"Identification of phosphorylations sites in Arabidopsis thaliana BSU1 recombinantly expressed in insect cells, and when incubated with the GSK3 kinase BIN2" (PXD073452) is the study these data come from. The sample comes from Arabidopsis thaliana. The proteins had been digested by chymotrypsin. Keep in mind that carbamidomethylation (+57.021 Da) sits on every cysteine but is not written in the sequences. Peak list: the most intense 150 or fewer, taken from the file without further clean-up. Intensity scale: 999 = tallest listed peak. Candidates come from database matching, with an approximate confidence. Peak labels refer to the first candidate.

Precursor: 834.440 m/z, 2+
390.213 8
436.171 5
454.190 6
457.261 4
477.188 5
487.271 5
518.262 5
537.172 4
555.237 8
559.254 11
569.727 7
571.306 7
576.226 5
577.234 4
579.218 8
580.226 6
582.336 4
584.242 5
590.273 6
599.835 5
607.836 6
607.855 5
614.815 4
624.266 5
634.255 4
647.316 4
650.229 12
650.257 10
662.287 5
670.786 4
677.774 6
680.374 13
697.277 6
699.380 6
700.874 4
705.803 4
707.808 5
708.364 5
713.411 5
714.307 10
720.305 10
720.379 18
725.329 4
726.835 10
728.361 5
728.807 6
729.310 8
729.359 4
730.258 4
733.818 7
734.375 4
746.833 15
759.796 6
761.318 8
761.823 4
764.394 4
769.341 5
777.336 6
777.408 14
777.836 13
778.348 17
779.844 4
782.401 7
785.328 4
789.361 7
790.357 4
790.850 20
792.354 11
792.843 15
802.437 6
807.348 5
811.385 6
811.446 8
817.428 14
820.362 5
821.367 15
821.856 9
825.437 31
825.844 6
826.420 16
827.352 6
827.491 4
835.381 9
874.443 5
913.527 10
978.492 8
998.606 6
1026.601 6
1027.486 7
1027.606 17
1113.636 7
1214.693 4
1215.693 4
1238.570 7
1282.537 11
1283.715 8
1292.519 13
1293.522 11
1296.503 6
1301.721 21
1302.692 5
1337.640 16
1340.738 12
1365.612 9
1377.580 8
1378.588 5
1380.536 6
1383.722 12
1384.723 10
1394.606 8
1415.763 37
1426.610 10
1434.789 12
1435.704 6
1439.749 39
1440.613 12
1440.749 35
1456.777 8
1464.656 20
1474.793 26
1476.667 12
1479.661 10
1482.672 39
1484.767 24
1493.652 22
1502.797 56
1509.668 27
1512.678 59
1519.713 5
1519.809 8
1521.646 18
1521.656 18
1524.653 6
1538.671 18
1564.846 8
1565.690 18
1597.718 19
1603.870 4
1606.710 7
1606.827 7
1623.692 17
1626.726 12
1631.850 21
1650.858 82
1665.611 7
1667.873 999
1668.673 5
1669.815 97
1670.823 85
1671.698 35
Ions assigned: 454.190 [y5]; 555.237 [y6]; 1383.722 [y14]; 713.411 [b7]; 913.527 [b9]; 457.261 [b9²⁺]; 1026.601 [b10]; 1113.636 [b11]; 1214.693 [b12]; 1301.721 [b13]; 1415.763 [b15]; 1502.797 [b16]; 624.266 [y7-H2O]; 1283.715 [b13-H2O]; 1340.738 [b14-H2O]; 699.380 [b15-H2O²⁺]; 1474.793 [a16]; 825.437 [p-H2O²⁺]; 1667.873 [p]; 1215.693 [b12 M+1]; 1384.723 [y14 M+1]
Assignment: NLGGSKRISISTSGGSF
Certainty: 0.90
Formula: C70H118N22O25
Explained intensity: 45%
Backbone bonds with an ion: 9 of 16
Source protein: Keratin, type II cytoskeletal 5 (KRT5, P13647)
Protein positions: 67-83
Species: Homo sapiens
Stretches of unproven order: N1-G3, G4-R7, I8-S9